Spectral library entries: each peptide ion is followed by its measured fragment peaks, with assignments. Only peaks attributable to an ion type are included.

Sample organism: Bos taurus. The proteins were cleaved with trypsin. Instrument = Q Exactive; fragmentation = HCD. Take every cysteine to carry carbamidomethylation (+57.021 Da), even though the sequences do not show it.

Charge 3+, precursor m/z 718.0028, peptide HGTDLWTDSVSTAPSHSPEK
    147.11(287) "y1"
    159.09(126) "immonium W"
    187.11(93) "y3²⁺"
    373.21(129) "y3"
    406.19(94) "b7²⁺"
    460.24(317) "y4"
    498.22(193) "b9-H2O²⁺"
    507.22(124) "b9²⁺"
    520.75(204) "y10²⁺"
    524.24(271) "b5"
    547.75(198) "b10-H2O²⁺"
    710.32(382) "b6"
    781.39(999) "y7"
    852.42(331) "y8"
    926.40(177) "b8"
    995.42(509) "b9-H2O"
    1013.43(294) "b9"
    1040.50(624) "y10"
    1094.49(151) "b10-H2O"
Assignment confidence: almost certain, 99%

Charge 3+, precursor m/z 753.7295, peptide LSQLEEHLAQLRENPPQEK
    147.11(586) "y1"
    173.13(246) "a2"
    201.12(445) "b2"
    311.17(202) "b3-H2O"
    329.18(442) "b3"
    442.27(177) "b4"
    501.26(172) "y4"
    598.32(512) "y5"
    655.35(450) "y11²⁺"
    711.89(249) "y12²⁺"
    716.03(729) "y18³⁺"
    747.73(238) "p-H2O³⁺"
    780.41(473) "y13²⁺"
    831.43(340) "b14²⁺"
    844.94(585) "y14²⁺"
    909.47(999) "y15²⁺"
    966.00(725) "y16²⁺"
    992.51(240) "b17²⁺"
    1021.52(254) "b9"
    1073.55(365) "y18²⁺"
    1132.58(164) "b10-NH3"
Assignment confidence: almost certain, 99%